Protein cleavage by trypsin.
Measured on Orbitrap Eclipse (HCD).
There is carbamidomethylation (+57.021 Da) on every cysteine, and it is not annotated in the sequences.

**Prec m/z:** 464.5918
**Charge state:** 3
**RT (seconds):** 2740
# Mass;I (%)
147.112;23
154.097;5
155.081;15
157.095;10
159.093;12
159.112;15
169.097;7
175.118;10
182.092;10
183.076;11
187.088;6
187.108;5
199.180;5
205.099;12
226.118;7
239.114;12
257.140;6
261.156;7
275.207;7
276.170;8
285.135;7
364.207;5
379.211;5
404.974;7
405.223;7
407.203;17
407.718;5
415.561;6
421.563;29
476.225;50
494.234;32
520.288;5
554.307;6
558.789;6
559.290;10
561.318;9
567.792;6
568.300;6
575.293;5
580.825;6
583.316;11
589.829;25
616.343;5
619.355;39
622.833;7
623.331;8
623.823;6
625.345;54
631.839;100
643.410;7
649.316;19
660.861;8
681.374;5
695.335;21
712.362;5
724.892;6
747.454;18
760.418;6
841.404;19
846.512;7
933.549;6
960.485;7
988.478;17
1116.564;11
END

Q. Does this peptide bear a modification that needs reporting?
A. None to report.

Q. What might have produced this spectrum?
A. AAAGSTSVKPIFSR
How sure: 99%

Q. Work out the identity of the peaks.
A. 175.118 y1; 619.355 y5; 747.454 y6; 846.512 y7; 933.549 y8; 561.318 y10^2+; 589.829 y11^2+; 625.345 y12^2+; 660.861 y13^2+; 580.825 y11-H2O^2+; 616.343 y12-H2O^2+

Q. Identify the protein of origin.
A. NADH dehydrogenase [ubiquinone] 1 alpha subcomplex subunit 6 (Ndufa6, G3I0F4), residues 10 to 23.

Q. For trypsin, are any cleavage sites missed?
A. Missed sites: 0.